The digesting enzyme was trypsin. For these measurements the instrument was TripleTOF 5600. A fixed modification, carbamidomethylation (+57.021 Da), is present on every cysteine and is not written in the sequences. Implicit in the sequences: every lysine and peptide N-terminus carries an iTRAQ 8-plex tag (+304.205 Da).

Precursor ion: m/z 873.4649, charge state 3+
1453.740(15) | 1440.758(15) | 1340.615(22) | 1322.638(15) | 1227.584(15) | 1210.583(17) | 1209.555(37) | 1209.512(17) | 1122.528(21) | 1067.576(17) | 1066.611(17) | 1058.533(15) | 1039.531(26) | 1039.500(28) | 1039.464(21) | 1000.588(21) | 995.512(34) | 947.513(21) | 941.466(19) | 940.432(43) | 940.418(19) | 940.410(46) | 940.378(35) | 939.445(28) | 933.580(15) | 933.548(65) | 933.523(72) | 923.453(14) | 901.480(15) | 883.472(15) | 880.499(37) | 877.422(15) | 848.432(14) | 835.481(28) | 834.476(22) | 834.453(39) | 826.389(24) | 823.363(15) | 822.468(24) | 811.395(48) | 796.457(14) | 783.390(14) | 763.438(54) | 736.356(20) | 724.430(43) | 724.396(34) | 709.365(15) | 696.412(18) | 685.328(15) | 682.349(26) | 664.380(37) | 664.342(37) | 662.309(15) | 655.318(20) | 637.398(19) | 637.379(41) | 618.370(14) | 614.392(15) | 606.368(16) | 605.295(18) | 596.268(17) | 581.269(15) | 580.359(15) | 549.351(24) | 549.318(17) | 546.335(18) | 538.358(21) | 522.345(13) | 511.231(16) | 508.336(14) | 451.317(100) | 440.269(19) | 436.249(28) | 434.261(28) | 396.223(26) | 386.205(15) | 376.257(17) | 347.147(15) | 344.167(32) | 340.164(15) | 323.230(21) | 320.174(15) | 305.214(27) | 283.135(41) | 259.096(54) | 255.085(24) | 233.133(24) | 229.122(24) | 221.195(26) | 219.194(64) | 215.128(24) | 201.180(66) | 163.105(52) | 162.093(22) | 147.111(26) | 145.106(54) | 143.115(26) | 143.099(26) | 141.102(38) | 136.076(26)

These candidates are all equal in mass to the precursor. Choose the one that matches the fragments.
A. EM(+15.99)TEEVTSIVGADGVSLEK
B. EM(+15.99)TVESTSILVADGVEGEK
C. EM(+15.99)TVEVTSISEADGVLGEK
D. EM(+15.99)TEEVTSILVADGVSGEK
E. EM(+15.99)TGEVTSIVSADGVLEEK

The peptide is EM(+15.99)TEEVTSILVADGVSGEK (D).

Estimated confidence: firm, 99%
Fragment assignments: 451.317 -> y1, 580.359 -> y2, 637.379 -> y3, 880.499 -> y6, 995.512 -> y7, 696.412 -> y11²⁺, 434.261 -> b1, 682.349 -> b3, 811.395 -> b4, 940.418 -> b5, 1039.500 -> b6, 1227.584 -> b8, 1453.740 -> b10, 1122.528 -> b7-H2O, 1209.555 -> b8-H2O, 1322.638 -> b9-H2O, 783.390 -> a4, 305.214 -> intact tag